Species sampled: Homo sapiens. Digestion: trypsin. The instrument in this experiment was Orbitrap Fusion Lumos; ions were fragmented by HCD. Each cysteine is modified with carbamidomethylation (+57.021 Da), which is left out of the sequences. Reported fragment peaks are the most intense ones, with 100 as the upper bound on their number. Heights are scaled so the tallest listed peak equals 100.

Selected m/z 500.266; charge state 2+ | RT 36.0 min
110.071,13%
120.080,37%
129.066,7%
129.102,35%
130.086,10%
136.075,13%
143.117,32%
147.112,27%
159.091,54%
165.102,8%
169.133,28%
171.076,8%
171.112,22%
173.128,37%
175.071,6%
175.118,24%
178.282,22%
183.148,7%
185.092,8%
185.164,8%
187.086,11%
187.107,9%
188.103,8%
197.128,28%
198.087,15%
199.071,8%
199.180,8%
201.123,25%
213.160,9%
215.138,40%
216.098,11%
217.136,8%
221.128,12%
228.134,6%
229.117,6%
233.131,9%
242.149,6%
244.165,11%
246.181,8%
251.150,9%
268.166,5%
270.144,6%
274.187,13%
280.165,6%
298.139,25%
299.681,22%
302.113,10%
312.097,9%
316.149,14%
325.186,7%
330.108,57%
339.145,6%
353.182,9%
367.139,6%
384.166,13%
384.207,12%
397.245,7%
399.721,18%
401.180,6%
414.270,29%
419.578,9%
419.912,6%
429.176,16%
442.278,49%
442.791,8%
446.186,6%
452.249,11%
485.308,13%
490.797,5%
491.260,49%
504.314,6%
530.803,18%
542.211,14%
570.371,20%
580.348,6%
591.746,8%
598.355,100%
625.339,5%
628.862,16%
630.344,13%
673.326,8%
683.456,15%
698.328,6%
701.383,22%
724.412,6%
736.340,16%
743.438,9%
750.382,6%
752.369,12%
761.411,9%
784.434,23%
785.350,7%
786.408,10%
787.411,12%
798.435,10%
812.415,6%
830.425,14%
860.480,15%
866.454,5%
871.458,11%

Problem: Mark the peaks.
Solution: y6 598.355, imm. W 159.091, precursor-H2O²⁺ 491.260, y1-H2O 129.102, y4 414.270, y1 147.112, y7 784.434, y6²⁺ 299.681, b7-H2O 736.340, b2-H2O 198.087, b3-H2O 384.166, y7-NH3²⁺ 384.207, b2 216.098, internal PSPAV 452.249, y8 871.458, y1-NH3 130.086, internal PSPA 353.182, y2 246.181, a2 188.103, b2-NH3 199.071, y4-NH3 397.245, y6-H2O 580.348, y5-H2O²⁺ 242.149, internal PAV 268.166

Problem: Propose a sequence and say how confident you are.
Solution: QSWPSPAVK (confident)

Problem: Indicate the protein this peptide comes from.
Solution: Ankyrin repeat and LEM domain-containing protein 2 (ANKLE2, Q86XL3), residues 871 to 879.

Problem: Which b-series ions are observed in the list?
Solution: b2.

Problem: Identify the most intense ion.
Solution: The peak at m/z 598.355 comes from y6, that is, the last 6 residues (PSPAVK), charge 1+.

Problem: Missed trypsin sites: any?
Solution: Zero missed sites.